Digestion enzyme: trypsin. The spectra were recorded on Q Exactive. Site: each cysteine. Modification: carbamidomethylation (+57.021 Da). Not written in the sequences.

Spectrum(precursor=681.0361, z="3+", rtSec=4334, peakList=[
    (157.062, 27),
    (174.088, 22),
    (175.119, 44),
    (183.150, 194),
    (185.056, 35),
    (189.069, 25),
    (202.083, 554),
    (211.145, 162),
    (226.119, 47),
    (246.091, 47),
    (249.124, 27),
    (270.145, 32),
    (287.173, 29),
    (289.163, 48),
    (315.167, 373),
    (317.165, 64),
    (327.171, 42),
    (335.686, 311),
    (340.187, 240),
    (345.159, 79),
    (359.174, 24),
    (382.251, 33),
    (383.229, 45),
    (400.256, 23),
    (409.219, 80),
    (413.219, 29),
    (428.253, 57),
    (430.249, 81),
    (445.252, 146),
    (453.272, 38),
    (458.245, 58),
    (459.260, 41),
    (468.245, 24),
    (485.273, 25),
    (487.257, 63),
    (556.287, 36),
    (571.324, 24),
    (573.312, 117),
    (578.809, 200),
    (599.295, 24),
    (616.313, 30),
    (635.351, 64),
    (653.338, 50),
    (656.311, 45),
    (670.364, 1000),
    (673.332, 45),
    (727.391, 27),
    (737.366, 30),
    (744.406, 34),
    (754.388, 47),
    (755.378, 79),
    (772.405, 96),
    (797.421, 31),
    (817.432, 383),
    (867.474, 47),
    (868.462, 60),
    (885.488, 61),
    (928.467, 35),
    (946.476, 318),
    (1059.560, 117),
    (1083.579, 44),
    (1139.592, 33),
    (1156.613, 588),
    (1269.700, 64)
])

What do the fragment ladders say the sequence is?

The neutral mass is 2040.086 Da for the 3+ precursor at m/z 681.0361.

y-ion series, C-terminus onward, starting at 19.018 (water plus a proton):
y1 175.119: +156.101 = R
y2 289.163: +114.044 = N
y ion 445.252: +156.089 = a gap consistent with R, or G + V
y ion 573.312: +128.060 = Q
y ion 670.364: +97.052 = P
y ion 817.432: +147.068 = F
y ion 946.476: +129.044 = E
y ion 1059.560: +113.084 = L/I
y ion 1156.613: +97.053 = P
y ion 1269.700: +113.087 = L/I
From the final y ion to the full peptide (MH+): 771.39 = an unassigned stretch

b ladder (N-terminus first), start = proton (1.007):
b2 202.083: +201.076 = a gap consistent with N + S
b3 315.167: +113.084 = L/I
b4 428.253: +113.086 = L/I
b5 485.273: +57.020 = G
b6 616.313: +131.040 = M
b7 673.332: +57.019 = G
b8 772.405: +99.073 = V
b9 885.488: +113.083 = L/I

Result: {201.076}LLGMGVLPLEFPQ{156.089}NR, incomplete where a mass is shown. L = Leu or Ile.

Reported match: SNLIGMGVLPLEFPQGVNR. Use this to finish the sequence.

SN accounts for the 201.076 gap (calc. 201.075).
GV accounts for the 156.089 gap (calc. 156.090).
Calculated mass 2040.083 Da; observed 2040.086 Da.

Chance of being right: 99%
Annotation:
174.088 → a2
175.119 → y1
183.150 → int LP-CO
185.056 → b2-NH3
189.069 → int GM
202.083 → b2
211.145 → int LP
226.119 → int PQ
246.091 → int GMG
287.173 → a3
289.163 → y2
315.167 → b3
327.171 → y6-NH3^2
335.686 → y6^2
340.187 → int PLE
345.159 → int GMGV
359.174 → int IGMG
400.256 → a4
409.219 → y7^2
428.253 → b4
445.252 → y4
453.272 → int LPLE
468.245 → b5-NH3
485.273 → b5
487.257 → int PLEF
556.287 → y5-NH3
573.312 → y5
578.809 → y10^2
616.313 → b6
635.351 → y11^2
653.338 → y6-NH3
656.311 → b7-NH3
670.364 → y6
673.332 → b7
744.406 → a8
754.388 → b8-H2O
755.378 → b8-NH3
772.405 → b8
817.432 → y7
867.474 → b9-H2O
868.462 → b9-NH3
885.488 → b9
928.467 → y8-H2O
946.476 → y8
1059.560 → y9
1139.592 → y10-NH3
1156.613 → y10
1269.700 → y11